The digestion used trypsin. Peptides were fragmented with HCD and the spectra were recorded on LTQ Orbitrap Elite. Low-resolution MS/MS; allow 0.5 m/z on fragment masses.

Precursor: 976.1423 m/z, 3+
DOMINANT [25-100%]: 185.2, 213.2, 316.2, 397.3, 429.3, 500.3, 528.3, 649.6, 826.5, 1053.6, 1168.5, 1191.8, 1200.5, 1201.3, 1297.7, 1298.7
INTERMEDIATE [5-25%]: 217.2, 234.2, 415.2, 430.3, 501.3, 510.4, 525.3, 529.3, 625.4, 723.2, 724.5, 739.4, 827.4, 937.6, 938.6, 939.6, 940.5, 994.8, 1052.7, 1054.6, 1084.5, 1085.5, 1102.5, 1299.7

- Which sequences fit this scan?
  IVTDVPVTNIGDNGSM(+15.99)PFNISNDIYSK
How sure: 99%

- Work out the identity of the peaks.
  a2 185.2 | b2 213.2 | y2-NH3 217.2 | y2 234.2 | y3 397.3 | b4 429.3 | b4 M+1 430.3 | y4 510.4 | b5 528.3 | b5 M+1 529.3 | y5 or b6 625.4 | y11(2+) 649.6 | y12(2+) 723.2 | b7 724.5 | y6 739.4 | y7 826.5 | y7 M+1 827.4 | b18(2+) 937.6 | b9 or y8 939.6 | b19(2+) or y18(2+) 994.8 | b10 1052.7 | y9 1053.6 | y9 M+1 1054.6 | b21-H2O(2+) 1085.5 | y20(2+) 1102.5 | y22(2+) or y10 1200.5 | y11 1297.7 | y11 M+1 1298.7

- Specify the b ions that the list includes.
  b2, b4, b5, b7, b10 and b18.